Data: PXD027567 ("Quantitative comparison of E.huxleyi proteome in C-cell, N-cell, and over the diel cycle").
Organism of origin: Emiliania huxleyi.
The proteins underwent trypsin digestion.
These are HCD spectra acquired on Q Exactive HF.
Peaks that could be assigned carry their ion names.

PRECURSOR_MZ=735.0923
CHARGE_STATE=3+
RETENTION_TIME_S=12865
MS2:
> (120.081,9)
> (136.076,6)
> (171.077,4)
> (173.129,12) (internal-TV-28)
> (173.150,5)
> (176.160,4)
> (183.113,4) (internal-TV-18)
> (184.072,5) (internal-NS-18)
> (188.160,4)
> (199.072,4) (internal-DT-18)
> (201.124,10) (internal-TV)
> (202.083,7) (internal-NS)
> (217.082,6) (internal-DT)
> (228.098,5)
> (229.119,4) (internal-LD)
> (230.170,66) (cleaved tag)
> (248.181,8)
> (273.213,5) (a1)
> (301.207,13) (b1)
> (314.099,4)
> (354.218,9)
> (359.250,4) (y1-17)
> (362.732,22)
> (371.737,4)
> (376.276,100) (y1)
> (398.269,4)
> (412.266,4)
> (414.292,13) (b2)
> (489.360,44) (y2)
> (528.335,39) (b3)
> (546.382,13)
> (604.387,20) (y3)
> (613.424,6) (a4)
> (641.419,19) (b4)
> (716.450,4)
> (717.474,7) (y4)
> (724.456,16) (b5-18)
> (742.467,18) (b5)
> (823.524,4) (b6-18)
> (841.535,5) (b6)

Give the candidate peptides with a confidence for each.
* [+229.1629]-AINITVNSLDTDLDLK[+229.1629] [very high, 99%]